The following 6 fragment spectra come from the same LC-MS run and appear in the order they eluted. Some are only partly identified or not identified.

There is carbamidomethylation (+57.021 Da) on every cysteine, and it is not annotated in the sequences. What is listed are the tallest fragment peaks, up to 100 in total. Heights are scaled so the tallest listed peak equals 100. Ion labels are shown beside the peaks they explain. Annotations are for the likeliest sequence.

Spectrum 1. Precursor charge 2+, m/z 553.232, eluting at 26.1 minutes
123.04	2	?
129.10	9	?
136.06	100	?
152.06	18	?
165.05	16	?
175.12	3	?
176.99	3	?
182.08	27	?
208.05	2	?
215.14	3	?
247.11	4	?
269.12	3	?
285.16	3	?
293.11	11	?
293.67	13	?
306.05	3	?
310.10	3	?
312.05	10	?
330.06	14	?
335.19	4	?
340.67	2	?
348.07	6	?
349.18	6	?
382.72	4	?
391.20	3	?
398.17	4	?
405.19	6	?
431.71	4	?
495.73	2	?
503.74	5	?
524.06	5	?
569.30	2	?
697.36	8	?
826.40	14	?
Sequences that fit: no reliable match

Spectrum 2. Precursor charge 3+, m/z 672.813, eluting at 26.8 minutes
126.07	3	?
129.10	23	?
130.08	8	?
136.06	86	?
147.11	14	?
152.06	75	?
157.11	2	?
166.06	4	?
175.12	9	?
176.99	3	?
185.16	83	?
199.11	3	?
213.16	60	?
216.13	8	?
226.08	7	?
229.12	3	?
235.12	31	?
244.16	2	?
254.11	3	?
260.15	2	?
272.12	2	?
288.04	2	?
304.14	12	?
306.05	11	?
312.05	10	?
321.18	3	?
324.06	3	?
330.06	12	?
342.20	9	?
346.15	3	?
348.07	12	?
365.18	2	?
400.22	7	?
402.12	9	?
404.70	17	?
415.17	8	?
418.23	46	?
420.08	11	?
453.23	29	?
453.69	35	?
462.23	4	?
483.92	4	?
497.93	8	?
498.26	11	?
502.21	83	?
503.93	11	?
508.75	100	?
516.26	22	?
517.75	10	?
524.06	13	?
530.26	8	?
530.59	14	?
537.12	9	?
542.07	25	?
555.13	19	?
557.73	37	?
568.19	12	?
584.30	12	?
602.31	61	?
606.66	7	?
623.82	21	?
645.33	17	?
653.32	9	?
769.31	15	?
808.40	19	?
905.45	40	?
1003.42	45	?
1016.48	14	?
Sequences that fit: no peptide assigned

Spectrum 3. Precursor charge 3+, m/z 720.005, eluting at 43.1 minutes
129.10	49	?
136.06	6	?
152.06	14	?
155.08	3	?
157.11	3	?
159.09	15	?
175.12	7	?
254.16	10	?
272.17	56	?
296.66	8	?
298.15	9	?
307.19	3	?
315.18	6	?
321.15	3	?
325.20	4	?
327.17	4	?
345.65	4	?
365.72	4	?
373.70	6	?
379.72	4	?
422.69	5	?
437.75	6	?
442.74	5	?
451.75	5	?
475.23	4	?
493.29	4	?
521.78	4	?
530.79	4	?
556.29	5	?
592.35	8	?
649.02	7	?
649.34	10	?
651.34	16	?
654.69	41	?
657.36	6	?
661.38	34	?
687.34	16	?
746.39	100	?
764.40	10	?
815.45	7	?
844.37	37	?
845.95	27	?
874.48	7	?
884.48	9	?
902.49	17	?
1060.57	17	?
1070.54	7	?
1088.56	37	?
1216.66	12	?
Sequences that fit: unknown

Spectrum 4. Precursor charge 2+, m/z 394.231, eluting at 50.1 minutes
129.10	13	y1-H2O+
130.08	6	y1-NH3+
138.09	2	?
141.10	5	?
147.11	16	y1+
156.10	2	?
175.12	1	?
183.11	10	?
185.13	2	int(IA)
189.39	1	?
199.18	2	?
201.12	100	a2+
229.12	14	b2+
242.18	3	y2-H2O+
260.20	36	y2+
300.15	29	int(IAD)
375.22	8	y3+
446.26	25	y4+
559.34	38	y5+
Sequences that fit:
1. DLIADLK	strong, 90%
PTMs: none
Cleavages seen: 5 of 6
Order taken from the database: D1-L2

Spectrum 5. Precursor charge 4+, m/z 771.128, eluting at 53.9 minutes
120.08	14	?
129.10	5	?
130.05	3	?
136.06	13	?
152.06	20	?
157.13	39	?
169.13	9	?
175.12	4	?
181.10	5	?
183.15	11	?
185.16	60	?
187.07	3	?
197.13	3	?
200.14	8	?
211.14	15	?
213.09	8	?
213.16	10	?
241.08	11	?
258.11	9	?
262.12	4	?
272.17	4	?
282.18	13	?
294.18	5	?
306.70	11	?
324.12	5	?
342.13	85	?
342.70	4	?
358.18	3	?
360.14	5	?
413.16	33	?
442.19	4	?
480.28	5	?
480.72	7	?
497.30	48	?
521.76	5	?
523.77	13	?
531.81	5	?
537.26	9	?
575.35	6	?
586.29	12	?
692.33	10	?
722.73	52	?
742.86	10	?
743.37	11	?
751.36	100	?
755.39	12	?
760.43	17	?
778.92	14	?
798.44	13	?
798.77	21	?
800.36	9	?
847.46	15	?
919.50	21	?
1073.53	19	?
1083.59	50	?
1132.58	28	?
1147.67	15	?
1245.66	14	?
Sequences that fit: no confident match

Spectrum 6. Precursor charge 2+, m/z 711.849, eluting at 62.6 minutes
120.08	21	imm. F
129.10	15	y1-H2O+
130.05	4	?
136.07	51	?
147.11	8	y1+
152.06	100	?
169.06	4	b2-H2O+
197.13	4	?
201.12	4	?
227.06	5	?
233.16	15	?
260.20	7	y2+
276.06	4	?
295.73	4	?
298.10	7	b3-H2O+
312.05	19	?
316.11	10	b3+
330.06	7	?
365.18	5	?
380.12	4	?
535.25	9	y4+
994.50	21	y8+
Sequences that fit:
1. EGEIAQFLCDIK	strong, 90%
PTMs: only the fixed ones
Cleavages seen: 5 of 11
Order taken from the database: E1-E3, A5-L8, C9-D10

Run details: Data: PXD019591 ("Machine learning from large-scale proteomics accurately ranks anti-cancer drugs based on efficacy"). The sample was obtained from Homo sapiens. The protease used was trypsin. The instrument used was Q Exactive Plus.